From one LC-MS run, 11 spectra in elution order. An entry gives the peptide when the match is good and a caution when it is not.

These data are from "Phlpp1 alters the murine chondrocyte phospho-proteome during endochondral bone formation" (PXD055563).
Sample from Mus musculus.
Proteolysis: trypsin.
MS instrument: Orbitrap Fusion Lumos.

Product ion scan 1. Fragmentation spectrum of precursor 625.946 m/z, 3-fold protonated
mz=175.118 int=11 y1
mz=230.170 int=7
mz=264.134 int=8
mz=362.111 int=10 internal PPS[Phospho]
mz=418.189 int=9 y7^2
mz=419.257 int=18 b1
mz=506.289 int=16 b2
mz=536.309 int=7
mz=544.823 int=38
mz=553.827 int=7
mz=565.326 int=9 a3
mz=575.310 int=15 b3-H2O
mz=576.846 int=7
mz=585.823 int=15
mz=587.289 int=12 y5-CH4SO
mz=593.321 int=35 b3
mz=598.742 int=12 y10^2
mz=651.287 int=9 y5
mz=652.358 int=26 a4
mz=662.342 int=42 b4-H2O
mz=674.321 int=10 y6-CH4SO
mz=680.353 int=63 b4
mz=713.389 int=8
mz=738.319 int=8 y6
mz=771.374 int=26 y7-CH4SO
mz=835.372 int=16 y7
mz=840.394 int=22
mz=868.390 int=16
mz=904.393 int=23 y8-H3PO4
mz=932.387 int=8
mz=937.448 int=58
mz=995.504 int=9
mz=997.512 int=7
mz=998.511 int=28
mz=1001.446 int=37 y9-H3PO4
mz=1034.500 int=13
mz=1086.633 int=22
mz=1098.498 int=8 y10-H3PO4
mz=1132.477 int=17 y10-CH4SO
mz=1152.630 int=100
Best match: [TMTpro]-NSSSPPS[Phospho]PSSM[Oxidation]NQR
Confidence in the match: 0.99
Theoretical neutral mass: 1874.8154 Da | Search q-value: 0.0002 | Taxon: Mus musculus | Precursor neutral mass: 1874.816 Da

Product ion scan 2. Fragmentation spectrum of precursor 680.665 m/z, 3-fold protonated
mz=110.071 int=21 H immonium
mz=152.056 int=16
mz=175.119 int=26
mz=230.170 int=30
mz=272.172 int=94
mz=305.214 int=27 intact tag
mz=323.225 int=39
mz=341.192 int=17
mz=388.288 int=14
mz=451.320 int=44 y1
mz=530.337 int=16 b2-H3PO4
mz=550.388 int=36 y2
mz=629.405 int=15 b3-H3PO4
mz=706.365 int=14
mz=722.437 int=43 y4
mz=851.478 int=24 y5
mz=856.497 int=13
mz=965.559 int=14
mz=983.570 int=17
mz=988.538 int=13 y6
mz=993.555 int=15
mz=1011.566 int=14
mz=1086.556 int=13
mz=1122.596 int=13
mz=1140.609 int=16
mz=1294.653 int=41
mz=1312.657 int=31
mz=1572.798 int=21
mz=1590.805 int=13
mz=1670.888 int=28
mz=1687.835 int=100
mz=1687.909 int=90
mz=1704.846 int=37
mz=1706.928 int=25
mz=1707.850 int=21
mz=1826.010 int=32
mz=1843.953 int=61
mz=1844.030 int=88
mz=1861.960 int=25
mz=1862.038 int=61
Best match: [TMTpro]-RS[Phospho]VSAS[Phospho]HEGDVK[TMTpro]
Confidence in the match: 0.65
Alternatives: [TMTpro]-RS[Phospho]VS[Phospho]ASHEGDVK[TMTpro] (confidence 0.25); [TMTpro]-RSVS[Phospho]AS[Phospho]HEGDVK[TMTpro] (confidence 0.10)
The site of the modification is ambiguous.
Taxon: Mus musculus | Precursor neutral mass: 2038.973 Da

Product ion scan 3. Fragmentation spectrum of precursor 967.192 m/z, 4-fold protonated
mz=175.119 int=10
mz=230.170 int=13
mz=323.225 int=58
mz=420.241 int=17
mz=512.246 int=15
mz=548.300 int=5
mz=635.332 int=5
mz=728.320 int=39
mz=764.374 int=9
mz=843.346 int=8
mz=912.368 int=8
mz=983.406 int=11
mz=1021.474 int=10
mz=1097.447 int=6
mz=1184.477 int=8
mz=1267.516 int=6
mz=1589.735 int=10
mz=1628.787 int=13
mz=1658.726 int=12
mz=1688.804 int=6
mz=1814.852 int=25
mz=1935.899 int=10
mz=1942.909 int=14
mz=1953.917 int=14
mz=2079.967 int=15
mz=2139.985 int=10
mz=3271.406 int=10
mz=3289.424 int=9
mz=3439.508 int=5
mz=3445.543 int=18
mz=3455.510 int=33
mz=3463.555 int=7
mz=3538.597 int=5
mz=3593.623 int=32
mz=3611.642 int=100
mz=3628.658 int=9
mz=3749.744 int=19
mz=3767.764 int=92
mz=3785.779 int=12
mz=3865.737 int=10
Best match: unknown
Precursor neutral mass: 3864.739 Da

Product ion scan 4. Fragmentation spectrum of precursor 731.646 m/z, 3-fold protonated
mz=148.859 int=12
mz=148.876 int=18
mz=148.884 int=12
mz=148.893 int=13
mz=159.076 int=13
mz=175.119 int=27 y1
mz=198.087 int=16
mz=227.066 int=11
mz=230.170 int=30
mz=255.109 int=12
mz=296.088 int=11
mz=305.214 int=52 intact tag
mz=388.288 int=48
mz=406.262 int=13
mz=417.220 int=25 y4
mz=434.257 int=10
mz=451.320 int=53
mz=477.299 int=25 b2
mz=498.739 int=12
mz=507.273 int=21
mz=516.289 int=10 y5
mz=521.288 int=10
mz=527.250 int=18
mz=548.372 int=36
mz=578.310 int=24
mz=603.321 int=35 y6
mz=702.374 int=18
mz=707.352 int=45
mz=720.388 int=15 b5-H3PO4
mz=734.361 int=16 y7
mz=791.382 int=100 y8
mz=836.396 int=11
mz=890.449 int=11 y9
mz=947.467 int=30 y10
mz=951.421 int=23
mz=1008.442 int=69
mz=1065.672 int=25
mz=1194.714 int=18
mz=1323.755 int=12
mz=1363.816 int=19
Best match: [TMTpro]-ATS[Phospho]SSSS[Phospho]SSGVGMSVGQGR
Confidence in the match: 0.10
Alternatives: [TMTpro]-ATS[Phospho]SSSSSS[Phospho]GVGMSVGQGR (confidence 0.10); [TMTpro]-ATS[Phospho]SSSSS[Phospho]SGVGMSVGQGR (confidence 0.05); [TMTpro]-ATSS[Phospho]SSS[Phospho]SSGVGMSVGQGR (confidence 0.05)
The site of the modification is ambiguous.
Precursor neutral mass: 2191.916 Da

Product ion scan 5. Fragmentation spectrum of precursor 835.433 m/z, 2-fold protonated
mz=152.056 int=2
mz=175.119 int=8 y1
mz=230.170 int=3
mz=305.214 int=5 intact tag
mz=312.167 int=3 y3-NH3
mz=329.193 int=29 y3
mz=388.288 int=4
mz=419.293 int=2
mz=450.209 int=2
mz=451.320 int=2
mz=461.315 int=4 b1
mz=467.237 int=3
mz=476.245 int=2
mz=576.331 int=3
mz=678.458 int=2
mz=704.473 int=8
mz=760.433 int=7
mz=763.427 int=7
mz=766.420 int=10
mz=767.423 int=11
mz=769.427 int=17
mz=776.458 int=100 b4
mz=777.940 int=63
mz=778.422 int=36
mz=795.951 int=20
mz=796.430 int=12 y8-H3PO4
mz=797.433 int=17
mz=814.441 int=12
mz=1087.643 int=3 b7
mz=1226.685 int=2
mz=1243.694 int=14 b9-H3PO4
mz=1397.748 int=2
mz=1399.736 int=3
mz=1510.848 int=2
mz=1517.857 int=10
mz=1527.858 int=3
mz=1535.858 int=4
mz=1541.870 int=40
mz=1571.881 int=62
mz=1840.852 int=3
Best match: [TMTpro]-RISDPLTSS[Phospho]PGR
Confidence in the match: 0.75
Alternatives: [TMTpro]-RISDPLTS[Phospho]SPGR (confidence 0.10)
The site of the modification is ambiguous.
Taxon: Mus musculus | Precursor neutral mass: 1668.851 Da

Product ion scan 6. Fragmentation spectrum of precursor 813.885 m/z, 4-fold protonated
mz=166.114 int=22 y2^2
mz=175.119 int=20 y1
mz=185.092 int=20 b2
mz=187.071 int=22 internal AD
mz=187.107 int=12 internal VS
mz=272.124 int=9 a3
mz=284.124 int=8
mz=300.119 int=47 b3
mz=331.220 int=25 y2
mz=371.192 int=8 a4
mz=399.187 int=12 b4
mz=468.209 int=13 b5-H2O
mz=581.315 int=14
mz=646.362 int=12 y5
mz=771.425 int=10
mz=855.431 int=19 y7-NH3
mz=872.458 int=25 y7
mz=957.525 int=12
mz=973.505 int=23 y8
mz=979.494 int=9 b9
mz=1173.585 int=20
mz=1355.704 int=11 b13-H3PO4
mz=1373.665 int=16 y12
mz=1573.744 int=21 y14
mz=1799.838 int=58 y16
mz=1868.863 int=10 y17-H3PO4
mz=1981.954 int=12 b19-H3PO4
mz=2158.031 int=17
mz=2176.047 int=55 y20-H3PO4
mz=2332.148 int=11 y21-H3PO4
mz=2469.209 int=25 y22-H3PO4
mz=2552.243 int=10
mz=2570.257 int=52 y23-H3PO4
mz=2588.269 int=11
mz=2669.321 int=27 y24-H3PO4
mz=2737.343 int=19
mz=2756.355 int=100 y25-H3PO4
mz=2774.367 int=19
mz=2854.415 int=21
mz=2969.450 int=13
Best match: [Acetyl]-AADVSVTHRPPLS[Phospho]PEAEAEAETPETVDRR
Confidence in the match: 0.99
Theoretical neutral mass: 3251.5096 Da | Taxon: Mus musculus | Precursor neutral mass: 3251.511 Da

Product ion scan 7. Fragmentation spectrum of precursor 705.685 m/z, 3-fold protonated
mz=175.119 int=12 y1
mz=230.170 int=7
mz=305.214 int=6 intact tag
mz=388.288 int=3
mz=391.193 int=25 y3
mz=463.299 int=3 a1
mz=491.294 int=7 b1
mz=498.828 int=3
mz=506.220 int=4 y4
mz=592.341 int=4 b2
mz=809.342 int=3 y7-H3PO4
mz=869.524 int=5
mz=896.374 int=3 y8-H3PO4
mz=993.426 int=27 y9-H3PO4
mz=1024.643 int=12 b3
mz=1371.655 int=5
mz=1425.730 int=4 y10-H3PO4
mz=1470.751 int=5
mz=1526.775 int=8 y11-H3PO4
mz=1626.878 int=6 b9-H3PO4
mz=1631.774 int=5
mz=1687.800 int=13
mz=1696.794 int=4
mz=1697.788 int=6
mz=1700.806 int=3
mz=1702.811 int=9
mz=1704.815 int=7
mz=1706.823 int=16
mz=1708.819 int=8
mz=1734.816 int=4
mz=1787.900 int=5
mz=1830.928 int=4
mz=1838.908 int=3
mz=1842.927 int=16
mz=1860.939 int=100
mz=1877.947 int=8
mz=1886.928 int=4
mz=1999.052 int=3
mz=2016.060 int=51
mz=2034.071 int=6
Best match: [TMTpro]-WTK[TMTpro]PSSFS[Phospho]DSER
Confidence in the match: 0.45
Alternatives: [TMTpro]-WTK[TMTpro]PSS[Phospho]FSDSER (confidence 0.35); [TMTpro]-WTK[TMTpro]PS[Phospho]SFSDSER (confidence 0.15)
The site of the modification is ambiguous.
Taxon: Mus musculus | Precursor neutral mass: 2114.033 Da

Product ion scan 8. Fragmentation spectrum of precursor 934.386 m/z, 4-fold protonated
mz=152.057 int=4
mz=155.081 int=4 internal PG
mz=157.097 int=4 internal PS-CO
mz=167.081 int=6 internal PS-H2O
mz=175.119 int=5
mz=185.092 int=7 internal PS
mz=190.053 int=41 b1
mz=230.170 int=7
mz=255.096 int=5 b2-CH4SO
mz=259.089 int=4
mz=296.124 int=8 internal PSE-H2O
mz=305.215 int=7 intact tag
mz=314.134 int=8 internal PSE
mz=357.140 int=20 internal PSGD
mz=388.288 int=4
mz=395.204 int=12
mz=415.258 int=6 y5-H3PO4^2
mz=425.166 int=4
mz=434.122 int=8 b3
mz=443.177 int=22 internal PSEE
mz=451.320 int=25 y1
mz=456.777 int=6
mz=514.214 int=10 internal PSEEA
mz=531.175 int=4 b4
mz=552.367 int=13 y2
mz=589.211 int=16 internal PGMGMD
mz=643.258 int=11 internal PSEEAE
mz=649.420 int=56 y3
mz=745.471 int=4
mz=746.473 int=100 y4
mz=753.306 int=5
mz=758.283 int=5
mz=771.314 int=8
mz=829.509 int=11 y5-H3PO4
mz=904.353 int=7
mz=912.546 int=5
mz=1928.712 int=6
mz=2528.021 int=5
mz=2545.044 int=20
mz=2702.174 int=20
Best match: [Acetyl]-M[Oxidation]EDPSEEAEQPSGDPGMGMDSVEAGDTT[Phospho]PPTK[TMTpro]
Confidence in the match: 0.85
Theoretical neutral mass: 3733.5167 Da | Taxon: Mus musculus | Precursor neutral mass: 3733.515 Da

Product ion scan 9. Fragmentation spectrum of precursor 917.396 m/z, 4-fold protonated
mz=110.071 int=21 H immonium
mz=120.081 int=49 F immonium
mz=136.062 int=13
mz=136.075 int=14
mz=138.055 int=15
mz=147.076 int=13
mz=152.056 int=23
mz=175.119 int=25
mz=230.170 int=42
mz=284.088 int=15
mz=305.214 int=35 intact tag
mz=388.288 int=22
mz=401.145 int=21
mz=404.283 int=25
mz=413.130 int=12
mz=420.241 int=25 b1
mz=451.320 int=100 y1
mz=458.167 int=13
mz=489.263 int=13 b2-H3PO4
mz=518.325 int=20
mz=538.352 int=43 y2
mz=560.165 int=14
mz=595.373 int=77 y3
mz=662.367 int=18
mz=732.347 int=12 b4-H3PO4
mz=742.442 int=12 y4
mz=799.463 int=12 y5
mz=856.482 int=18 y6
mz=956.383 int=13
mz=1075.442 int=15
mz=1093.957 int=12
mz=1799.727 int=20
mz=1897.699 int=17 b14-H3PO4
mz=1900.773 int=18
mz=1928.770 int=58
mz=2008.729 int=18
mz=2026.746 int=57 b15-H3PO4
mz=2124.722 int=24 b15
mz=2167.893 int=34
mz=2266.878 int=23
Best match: [TMTpro]-DS[Phospho]QDTS[Phospho]AEQSDHDDEVASLASASGGFGSK[TMTpro]
Confidence in the match: 0.30
Alternatives: [TMTpro]-DS[Phospho]QDTSAEQS[Phospho]DHDDEVASLASASGGFGSK[TMTpro] (confidence 0.25); [TMTpro]-DS[Phospho]QDT[Phospho]SAEQSDHDDEVASLASASGGFGSK[TMTpro] (confidence 0.25)
The site of the modification is ambiguous.
Precursor neutral mass: 3665.555 Da

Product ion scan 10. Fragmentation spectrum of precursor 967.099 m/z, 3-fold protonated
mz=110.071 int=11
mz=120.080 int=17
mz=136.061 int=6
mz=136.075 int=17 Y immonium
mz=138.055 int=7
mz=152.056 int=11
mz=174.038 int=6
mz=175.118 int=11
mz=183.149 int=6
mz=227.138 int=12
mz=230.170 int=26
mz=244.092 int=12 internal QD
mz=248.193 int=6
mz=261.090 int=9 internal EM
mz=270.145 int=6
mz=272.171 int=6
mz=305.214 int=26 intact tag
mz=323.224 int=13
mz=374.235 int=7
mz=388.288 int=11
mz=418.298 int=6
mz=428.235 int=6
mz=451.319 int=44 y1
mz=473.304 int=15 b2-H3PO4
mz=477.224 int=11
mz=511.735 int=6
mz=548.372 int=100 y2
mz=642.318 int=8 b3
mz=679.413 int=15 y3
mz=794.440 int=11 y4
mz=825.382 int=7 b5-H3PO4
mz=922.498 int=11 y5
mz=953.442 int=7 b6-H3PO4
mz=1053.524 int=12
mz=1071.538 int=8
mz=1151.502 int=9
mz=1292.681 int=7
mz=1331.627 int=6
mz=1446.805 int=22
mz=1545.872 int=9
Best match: [TMTpro]-S[Phospho]VAS[Phospho]NQSEMEYSSLQDMPK[TMTpro]
Confidence in the match: 0.98
Theoretical neutral mass: 2898.2715 Da | Taxon: Mus musculus | Precursor neutral mass: 2898.275 Da

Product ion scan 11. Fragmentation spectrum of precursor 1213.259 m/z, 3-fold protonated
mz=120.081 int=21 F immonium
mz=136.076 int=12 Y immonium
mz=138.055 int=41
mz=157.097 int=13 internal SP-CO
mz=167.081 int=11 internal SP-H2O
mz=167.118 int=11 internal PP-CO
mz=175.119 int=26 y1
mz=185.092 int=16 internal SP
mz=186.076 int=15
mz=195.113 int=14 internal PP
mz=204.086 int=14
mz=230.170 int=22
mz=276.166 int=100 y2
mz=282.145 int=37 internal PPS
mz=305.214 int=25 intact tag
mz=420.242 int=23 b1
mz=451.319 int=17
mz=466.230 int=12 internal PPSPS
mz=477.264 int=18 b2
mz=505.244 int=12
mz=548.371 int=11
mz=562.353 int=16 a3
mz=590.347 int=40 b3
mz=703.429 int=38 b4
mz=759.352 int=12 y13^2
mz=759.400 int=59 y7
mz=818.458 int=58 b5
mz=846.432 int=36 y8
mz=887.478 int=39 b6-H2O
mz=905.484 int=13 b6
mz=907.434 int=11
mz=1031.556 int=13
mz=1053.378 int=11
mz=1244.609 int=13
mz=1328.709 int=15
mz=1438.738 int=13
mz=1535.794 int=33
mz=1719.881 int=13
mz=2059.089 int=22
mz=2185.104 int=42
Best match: [TMTpro]-DGLLDSPDSGLPPSPSPSPPFY[Phospho]ALSPGTLDTR
Confidence in the match: 0.30
Alternatives: [TMTpro]-DGLLDSPDSGLPPSPSPS[Phospho]PPFYALSPGTLDTR (confidence 0.15); [TMTpro]-DGLLDSPDSGLPPSPS[Phospho]PSPPFYALSPGTLDTR (confidence 0.15); [TMTpro]-DGLLDSPDSGLPPS[Phospho]PSPSPPFYALSPGTLDTR (confidence 0.15)
The site of the modification is ambiguous.
Precursor neutral mass: 3636.755 Da